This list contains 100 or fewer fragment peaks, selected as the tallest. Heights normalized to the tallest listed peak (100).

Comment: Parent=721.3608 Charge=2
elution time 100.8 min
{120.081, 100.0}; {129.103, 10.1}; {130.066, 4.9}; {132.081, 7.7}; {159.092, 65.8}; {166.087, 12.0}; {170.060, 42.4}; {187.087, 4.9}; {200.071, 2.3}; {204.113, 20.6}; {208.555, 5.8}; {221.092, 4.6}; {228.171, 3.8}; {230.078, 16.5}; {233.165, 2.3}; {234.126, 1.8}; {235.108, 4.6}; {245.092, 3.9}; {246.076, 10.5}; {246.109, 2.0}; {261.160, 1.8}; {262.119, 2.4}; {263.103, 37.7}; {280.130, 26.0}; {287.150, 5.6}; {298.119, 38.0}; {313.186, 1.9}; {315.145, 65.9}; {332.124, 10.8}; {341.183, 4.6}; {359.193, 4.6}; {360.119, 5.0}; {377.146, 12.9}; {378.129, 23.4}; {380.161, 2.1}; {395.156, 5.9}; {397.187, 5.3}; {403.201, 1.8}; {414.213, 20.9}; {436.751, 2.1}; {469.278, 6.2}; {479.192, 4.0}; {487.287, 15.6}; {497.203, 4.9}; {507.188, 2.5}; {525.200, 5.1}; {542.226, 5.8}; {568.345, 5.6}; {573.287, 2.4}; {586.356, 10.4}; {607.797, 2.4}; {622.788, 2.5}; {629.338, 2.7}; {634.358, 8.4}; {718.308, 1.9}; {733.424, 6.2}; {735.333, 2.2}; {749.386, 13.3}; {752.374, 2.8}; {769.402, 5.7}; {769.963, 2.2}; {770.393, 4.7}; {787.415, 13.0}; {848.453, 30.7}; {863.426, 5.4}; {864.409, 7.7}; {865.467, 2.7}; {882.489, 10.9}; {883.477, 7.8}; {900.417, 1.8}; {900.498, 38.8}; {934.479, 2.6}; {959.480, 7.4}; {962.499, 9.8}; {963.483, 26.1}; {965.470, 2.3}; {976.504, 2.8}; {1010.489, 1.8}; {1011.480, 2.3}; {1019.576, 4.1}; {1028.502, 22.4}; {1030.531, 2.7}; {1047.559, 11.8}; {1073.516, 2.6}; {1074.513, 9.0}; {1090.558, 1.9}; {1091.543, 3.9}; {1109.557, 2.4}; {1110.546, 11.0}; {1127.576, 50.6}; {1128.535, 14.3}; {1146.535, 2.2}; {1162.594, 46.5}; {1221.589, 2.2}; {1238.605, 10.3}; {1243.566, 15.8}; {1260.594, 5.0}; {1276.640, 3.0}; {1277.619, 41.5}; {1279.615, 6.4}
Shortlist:
#1 WQVKSGTIFDNF - 99%
Modified residues: none; Chemical formula: C68H96N16O19; Precursor mass error: +2.3 ppm; Share of listed intensity explained: 62%; Bond coverage: 9 of 11; Species: Homo sapiens
Peak assignments: 166.087 [y1] | 280.130 [y2] | 395.156 [y3] | 542.226 [y4] | 900.417 [y8] | 1028.502 [y9] | 1127.576 [y10] | 315.145 [b2] | 414.213 [b3] | 629.338 [b5] | 787.415 [b7] | 900.498 [b8] | 1047.559 [b9] | 1162.594 [b10] | 1276.640 [b11] | 262.119 [y2-H2O] | 263.103 [y2-NH3] | 377.146 [y3-H2O] | 378.129 [y3-NH3] | 525.200 [y4-NH3] | 1010.489 [y9-H2O] | 1011.480 [y9-NH3] | 1109.557 [y10-H2O] | 1110.546 [y10-NH3] | 1238.605 [y11-NH3] | 298.119 [b2-NH3] | 397.187 [b3-NH3] | 769.402 [b7-H2O] | 770.393 [b7-NH3] | 882.489 [b8-H2O] | 883.477 [b8-NH3] | 1030.531 [b9-NH3] | 573.287 [b10-NH3²⁺] | 287.150 [a2] | 1019.576 [a9] | 228.171 [int VK] | 230.078 [int DN] | 233.165 [int IF-CO] | 246.109 [int SGT] | 261.160 [int IF] | 359.193 [int SGTI] | 120.081 [Imm-F] | 159.092 [Imm-W]

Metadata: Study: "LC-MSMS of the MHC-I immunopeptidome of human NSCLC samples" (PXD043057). Organism: Homo sapiens. Sample conditions: material: lung tumor tissue; clinical group: non-small cell lung carcinoma; extract: MHC class I immunoprecipitation (W6/32), eluted peptides. Enzyme: none (no digestion step). Instrument: orbitrap.